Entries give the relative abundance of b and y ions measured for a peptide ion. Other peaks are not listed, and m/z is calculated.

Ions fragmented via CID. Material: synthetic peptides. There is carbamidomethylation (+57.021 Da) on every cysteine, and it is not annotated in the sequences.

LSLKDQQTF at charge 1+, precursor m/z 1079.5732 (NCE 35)
813.446 100 b(7)+ | 914.494 98 b(8)+ | 879.457 87 y(7)+ | 766.373 54 y(6)+
685.388 52 b(6)+ | 557.329 40 b(5)+ | 966.489 14 y(8)+ | 442.302 11 b(4)+
523.251 4 y(4)+ | 638.278 3 y(5)+ | 395.193 2 y(3)+ | 314.207 1 b(3)+

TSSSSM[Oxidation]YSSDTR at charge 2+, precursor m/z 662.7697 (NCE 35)
568.730 100 y(10)++ | 1049.373 85 b(10)+ | 1049.420 85 y(9)+ | 728.321 74 y(6)+
565.258 65 y(5)+ | 276.119 64 b(3)+ | 276.167 64 y(2)+ | 962.388 45 y(8)+
1136.452 42 y(10)+ | 478.226 38 y(4)+ | 875.356 35 y(7)+ | 612.246 21 y(11)++
760.282 13 b(7)+ | 391.194 13 y(3)+ | 481.698 12 y(8)++ | 597.218 9 b(6)+
847.314 8 b(8)+ | 525.214 7 y(9)++ | 1150.421 6 b(11)+ | 934.346 4 b(9)+
363.151 3 b(4)+ | 438.182 3 y(7)++ | 450.183 2 b(5)+ | 189.087 1 b(2)+
1223.484 1 y(11)+

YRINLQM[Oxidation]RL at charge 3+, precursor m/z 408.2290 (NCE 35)
435.238 100 y(3)+ | 547.299 61 b(4)+ | 394.724 61 b(6)++ | 330.695 56 b(5)++
563.297 55 y(4)+ | 546.293 35 b(8)++ | 338.694 31 y(5)++ | 274.153 20 b(4)++
660.383 17 b(5)+ | 452.258 12 y(7)++ | 530.308 11 y(8)++ | 320.172 8 b(2)+
288.203 7 y(2)+ | 433.256 5 b(3)+ | 468.242 5 b(7)++ | 676.381 4 y(5)+
132.102 2 y(1)+ | 218.123 2 y(3)++ | 788.441 1 b(6)+ | 790.424 1 y(6)+
217.132 1 b(3)++ | 160.589 1 b(2)++ | 935.477 1 b(7)+ | 144.605 1 y(2)++
903.508 1 y(7)+

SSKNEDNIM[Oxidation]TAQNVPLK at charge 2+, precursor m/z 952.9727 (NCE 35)
1548.696 100 b(14)+ | 1244.667 88 y(11)+ | 357.250 85 y(3)+ | 661.279 82 b(6)+
888.406 69 b(8)+ | 1017.540 67 y(9)+ | 870.504 60 y(8)+ | 865.941 44 y(15)++
769.457 39 y(7)+ | 1359.694 26 y(12)+ | 909.457 25 y(16)++ | 775.322 22 b(7)+
698.420 18 y(6)+ | 1602.779 18 y(14)+ | 546.252 17 b(5)+ | 1130.624 17 y(10)+
1207.526 15 b(11)+ | 879.920 14 b(16)++ | 1035.441 14 b(9)+ | 1488.736 14 y(13)+
1335.584 13 b(12)+ | 570.361 13 y(5)+ | 1449.627 10 b(13)+ | 456.318 10 y(4)+
774.852 10 b(14)++ | 1136.489 8 b(10)+ | 417.209 6 b(4)+ | 725.317 6 b(13)++
680.350 6 y(12)++ | 509.273 4 y(9)++ | 823.378 3 b(15)++ | 303.166 3 b(3)+
668.296 2 b(12)++ | 518.224 2 b(9)++ | 1758.833 1 b(16)+ | 744.872 1 y(13)++
435.756 1 y(8)++ | 604.267 1 b(11)++

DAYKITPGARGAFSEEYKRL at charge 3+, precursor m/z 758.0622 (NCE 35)
897.979 100 y(16)++ | 841.436 83 y(15)++ | 790.913 40 y(14)++ | 962.026 25 y(17)++
591.314 8 b(5)+ | 708.404 5 y(5)+ | 1043.558 4 y(18)++ | 692.361 4 b(6)+
579.361 4 y(4)+ | 782.891 3 b(15)++ | 478.230 2 b(4)+ | 350.135 2 b(3)+
742.386 2 y(13)++ | 847.413 2 b(16)++ | 1199.605 1 y(10)+ | 992.992 1 b(18)++
924.479 1 y(7)+ | 537.291 1 b(10)++ | 1071.547 1 y(8)+ | 928.944 1 b(17)++
678.357 1 y(11)++ | 837.446 1 y(6)+ | 288.203 1 y(2)+ | 601.320 1 b(12)++
917.473 1 b(9)+ | 1201.632 1 b(12)+ | 718.370 1 b(14)++ | 846.436 1 b(8)+
600.306 1 y(10)++ | 462.743 1 y(7)++ | 789.414 1 b(7)+ | 416.298 1 y(3)+
536.277 1 y(8)++ | 1142.584 1 y(9)+ | 459.240 1 b(9)++ | 565.801 1 b(11)++
1073.574 1 b(10)+ | 290.184 1 y(4)++ | 1564.775 1 b(15)+ | 1130.595 1 b(11)+
395.211 1 b(7)++ | 1348.701 1 b(13)+ | 1079.076 1 y(19)++ | 296.160 1 b(5)++
1856.881 1 b(17)+ | 419.227 1 y(6)++ | 1580.818 1 y(14)+ | 1693.818 1 b(16)+

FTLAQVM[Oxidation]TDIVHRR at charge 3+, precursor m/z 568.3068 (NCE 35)
727.898 100 y(12)++ | 671.356 49 y(11)++ | 635.838 22 y(10)++ | 778.422 12 y(13)++
249.123 9 b(2)+ | 522.274 6 y(8)++ | 340.719 3 y(5)++ | 433.245 3 b(4)+
795.458 3 y(6)+ | 448.757 3 y(7)++ | 561.303 2 b(5)+ | 660.372 2 b(6)+
468.279 2 y(3)+ | 680.431 1 y(5)+ | 362.207 1 b(3)+ | 686.850 1 b(12)++
284.177 1 y(4)++ | 398.233 1 y(6)++ | 764.901 1 b(13)++ | 908.455 1 b(8)+
175.119 1 y(1)+ | 571.809 1 y(9)++ | 807.407 1 b(7)+ | 1023.482 1 b(9)+
234.643 1 y(3)++ | 331.220 1 y(2)+ | 896.506 1 y(7)+ | 166.114 1 y(2)++
1136.566 1 b(10)+ | 1043.542 1 y(8)+ | 1235.634 1 b(11)+

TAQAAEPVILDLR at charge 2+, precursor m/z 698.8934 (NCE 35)
825.519 100 y(7)+ | 954.562 57 y(8)+ | 572.267 39 b(6)+ | 1025.599 35 y(9)+
612.851 33 y(11)++ | 1096.636 27 y(10)+ | 516.314 15 y(4)+ | 443.225 13 b(5)+
881.473 11 b(9)+ | 372.188 10 b(4)+ | 994.557 7 b(10)+ | 403.230 7 y(3)+
288.203 7 y(2)+ | 629.398 6 y(5)+ | 1109.584 5 b(11)+ | 301.151 4 b(3)+
768.389 3 b(8)+ | 413.263 2 y(7)++ | 1222.668 2 b(12)+ | 728.466 2 y(6)+
648.370 2 y(12)++ | 669.320 1 b(7)+ | 1224.695 1 y(11)+ | 513.303 1 y(9)++
1295.732 1 y(12)+

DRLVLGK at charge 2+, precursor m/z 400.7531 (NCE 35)
343.240 100 y(6)++ | 597.372 56 b(5)+ | 654.393 49 b(6)+ | 484.288 31 b(4)+
204.134 25 y(2)+ | 147.113 17 y(1)+ | 317.218 17 y(3)+ | 529.371 9 y(5)+
385.219 6 b(3)+ | 272.135 5 b(2)+ | 416.287 3 y(4)+ | 299.190 2 b(5)++
242.648 1 b(4)++ | 265.189 1 y(5)++ | 685.472 1 y(6)+ | 208.647 1 y(4)++

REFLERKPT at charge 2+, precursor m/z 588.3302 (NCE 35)
480.275 100 b(7)++ | 528.801 62 b(8)++ | 675.346 40 b(5)+ | 501.314 38 y(4)+
416.227 19 b(6)++ | 217.118 19 y(2)+ | 831.447 17 b(6)+ | 890.509 15 y(7)+
546.303 13 b(4)+ | 1019.552 11 y(8)+ | 345.213 9 y(3)+ | 286.151 8 b(2)+
959.542 6 b(7)+ | 743.441 5 y(6)+ | 433.219 5 b(3)+ | 630.357 2 y(5)+
1056.595 2 b(8)+ | 251.161 1 y(4)++ | 372.224 1 y(6)++ | 315.682 1 y(5)++
273.655 1 b(4)++

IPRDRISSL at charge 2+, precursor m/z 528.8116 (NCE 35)
472.270 100 y(8)++ | 482.272 12 b(4)+ | 575.351 12 y(5)+ | 463.264 7 b(8)++
690.378 5 y(6)+ | 319.690 5 b(5)++ | 423.743 3 y(7)++ | 367.245 3 b(3)+
419.748 2 b(7)++ | 219.134 2 y(2)+ | 306.166 1 y(3)+ | 376.232 1 b(6)++
638.373 1 b(5)+ | 288.179 1 y(5)++ | 345.693 1 y(6)++ | 211.144 1 b(2)+
419.250 1 y(4)+ | 846.479 1 y(7)+ | 925.521 1 b(8)+ | 943.532 1 y(8)+
838.489 1 b(7)+ | 751.457 1 b(6)+

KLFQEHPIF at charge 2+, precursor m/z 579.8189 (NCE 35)
497.279 100 b(8)++ | 783.415 59 b(6)+ | 376.223 22 y(3)+ | 440.737 13 b(7)++
917.452 11 y(7)+ | 1030.536 10 y(8)+ | 392.211 7 b(6)++ | 646.356 4 b(5)+
642.325 3 y(5)+ | 513.282 2 y(4)+ | 770.383 2 y(6)+ | 993.552 2 b(8)+
242.186 2 b(2)+ | 279.170 1 y(2)+ | 389.255 1 b(3)+ | 880.468 1 b(7)+
517.313 1 b(4)+ | 515.771 1 y(8)++ | 166.086 1 y(1)+ | 459.229 1 y(7)++
257.145 1 y(4)++ | 259.160 1 b(4)++ | 321.666 1 y(5)++

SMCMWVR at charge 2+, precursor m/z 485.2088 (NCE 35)
751.338 100 y(5)+ | 376.173 54 y(5)++ | 591.307 28 y(4)+ | 460.267 18 y(3)+
219.080 17 b(2)+ | 379.110 14 b(3)+ | 274.187 11 y(2)+ | 795.299 10 b(6)+
175.119 9 y(1)+ | 441.693 6 y(6)++ | 696.230 6 b(5)+ | 510.151 4 b(4)+
882.378 1 y(6)+ | 296.157 1 y(4)++